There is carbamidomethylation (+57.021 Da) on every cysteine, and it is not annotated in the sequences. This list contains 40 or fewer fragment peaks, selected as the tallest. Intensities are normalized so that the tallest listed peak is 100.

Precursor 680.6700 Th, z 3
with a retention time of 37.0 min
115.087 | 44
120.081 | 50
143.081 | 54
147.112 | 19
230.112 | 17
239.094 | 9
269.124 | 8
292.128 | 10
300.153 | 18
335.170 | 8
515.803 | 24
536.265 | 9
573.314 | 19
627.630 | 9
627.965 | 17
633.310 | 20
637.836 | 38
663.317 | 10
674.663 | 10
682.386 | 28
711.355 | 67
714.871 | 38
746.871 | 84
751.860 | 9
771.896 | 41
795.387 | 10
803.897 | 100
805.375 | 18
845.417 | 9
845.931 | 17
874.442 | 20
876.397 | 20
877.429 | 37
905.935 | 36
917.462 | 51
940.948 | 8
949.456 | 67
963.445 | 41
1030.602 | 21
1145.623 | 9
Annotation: a2 = 115.087, immonium F = 120.081, b2 = 143.081, y1 = 147.112, b3 = 230.112, b4-H2O = 269.124, int(SGF) = 292.128, y17^3+ = 633.310, precursor-H2O^3+ = 674.663, y12^2+ = 711.355, y13^2+ = 746.871, y14-NH3^2+ = 795.387, y14^2+ = 803.897, y15^2+ = 877.429, y16^2+ = 905.935, y17-NH3^2+ = 940.948, y17^2+ = 949.456
Ranked matches:
  AASGFNAMEDAQTLRKAMK - good, 90%
Theoretical neutral mass: 2038.9928 Da; Precursor error: -2.3 ppm; Cleavages seen: 7 of 18; Source protein: Annexin A4 (ANXA4, P09525); Taxon: Homo sapiens; Stretches of unproven order: M8-M18

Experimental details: Origin (species): Homo sapiens. The proteins had been digested by trypsin. MS2 fragmentation method: HCD.